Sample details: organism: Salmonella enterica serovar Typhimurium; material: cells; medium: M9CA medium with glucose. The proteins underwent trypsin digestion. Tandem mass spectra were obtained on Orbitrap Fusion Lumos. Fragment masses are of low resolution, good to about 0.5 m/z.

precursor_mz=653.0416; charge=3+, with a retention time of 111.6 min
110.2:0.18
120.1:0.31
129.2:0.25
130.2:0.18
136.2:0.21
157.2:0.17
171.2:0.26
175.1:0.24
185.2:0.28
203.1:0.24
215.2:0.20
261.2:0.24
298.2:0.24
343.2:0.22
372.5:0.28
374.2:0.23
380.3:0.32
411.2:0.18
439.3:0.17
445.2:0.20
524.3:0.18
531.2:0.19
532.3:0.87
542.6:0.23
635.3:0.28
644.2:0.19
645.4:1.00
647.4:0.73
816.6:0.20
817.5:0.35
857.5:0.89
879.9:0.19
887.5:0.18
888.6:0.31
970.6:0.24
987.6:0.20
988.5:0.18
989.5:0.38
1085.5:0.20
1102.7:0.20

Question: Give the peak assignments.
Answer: 261.2 is y(2); 374.2 is y(3); 445.2 is y(4); 532.3 is y(5); 645.4 is y(6); 987.6 is y(9); 380.3 is b(3); 647.4 is b(6); 857.5 is b(8); 970.6 is b(9); 1085.5 is b(10); 129.2 is y(1)-H2O; 215.2 is a(2); 110.2 is H immonium

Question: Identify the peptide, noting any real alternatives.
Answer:
1) ELHPVAPLLDNLISALNK (confidence 0.99)

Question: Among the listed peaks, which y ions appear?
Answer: y2, y3, y4, y5, y6 and y9.

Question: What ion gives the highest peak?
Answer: That's y(6) at m/z 645.4, in other words the last 6 residues (ISALNK), charge 1+.

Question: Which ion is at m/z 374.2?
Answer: At m/z 374.2: y(3), corresponding to the last 3 residues (LNK), charge 1+.

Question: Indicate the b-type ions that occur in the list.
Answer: b3, b6, b8, b9 and b10.